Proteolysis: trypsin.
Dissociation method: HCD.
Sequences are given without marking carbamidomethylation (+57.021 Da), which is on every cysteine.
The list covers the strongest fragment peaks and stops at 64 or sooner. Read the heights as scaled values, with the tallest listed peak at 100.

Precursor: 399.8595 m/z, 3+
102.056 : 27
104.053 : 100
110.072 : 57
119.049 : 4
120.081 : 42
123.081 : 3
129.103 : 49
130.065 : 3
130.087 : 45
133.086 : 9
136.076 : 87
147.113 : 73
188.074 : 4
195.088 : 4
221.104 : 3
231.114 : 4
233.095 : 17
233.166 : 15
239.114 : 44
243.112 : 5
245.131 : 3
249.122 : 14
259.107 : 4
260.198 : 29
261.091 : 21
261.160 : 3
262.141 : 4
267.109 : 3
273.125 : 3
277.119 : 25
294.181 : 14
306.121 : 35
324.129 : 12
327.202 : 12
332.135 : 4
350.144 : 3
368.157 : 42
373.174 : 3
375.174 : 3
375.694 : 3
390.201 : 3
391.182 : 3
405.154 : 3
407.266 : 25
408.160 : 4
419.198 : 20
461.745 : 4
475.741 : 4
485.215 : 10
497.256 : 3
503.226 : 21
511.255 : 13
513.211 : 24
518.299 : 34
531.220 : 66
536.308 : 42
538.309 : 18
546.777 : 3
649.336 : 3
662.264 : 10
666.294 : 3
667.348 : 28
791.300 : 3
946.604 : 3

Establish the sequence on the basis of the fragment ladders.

Given a precursor m/z of 399.8595 and a charge of 3+, the neutral mass equals 1196.557 Da.

Stepping through the y ions from the C-terminus, beginning from water plus a proton (19.018):
y1 147.113: +128.095 = K
y2 260.198: +113.085 = L/I
y3 407.266: +147.068 = F
y4 536.308: +129.042 = E
y5 667.348: +131.040 = M
Delta (MH+ - last y): 530.22 = a gap (residues unknown)

b ions: N-terminus first, starting mass one proton (1.007):
b2 239.114: +238.107 = a gap, perhaps H + T
b3 368.157: +129.043 = E
b4 531.220: +163.063 = Y
b5 662.264: +131.044 = M
b6 791.300: +129.036 = E
End of the b ladder to MH+ - H2O: 388.25 = a gap (residues unknown)

From these steps alone: [gap 238.107]EYMEFLK. Mass does not tell L from I, so L stands for either.

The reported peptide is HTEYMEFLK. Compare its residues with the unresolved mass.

The gap of 238.107 is HT, calculated 238.107.
Calculated mass 1196.554 Da; observed 1196.557 Da.

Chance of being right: 0.99
What each peak is: 104.053 imm. M; 136.076 imm. Y; 147.113 y1; 531.220 b4; 110.072 imm. H; 129.103 y1-18; 130.087 y1-17; 239.114 b2; 368.157 b3; 120.081 imm. F; 536.308 y4; 518.299 y4-18; 260.198 y2; 667.348 y5; 102.056 imm. E; 277.119 internal EF; 407.266 y3; 513.211 b4-18; 503.226 a4; 261.091 internal ME; 233.095 internal ME-28; 233.166 internal FL-28; 249.122 internal EF-28; 662.264 b5; 408.160 internal MEF; 259.107 internal EF-18; 221.104 b2-18; 350.144 b3-18; 390.201 internal EFL; 791.300 b6; 261.160 internal FL; 649.336 y5-18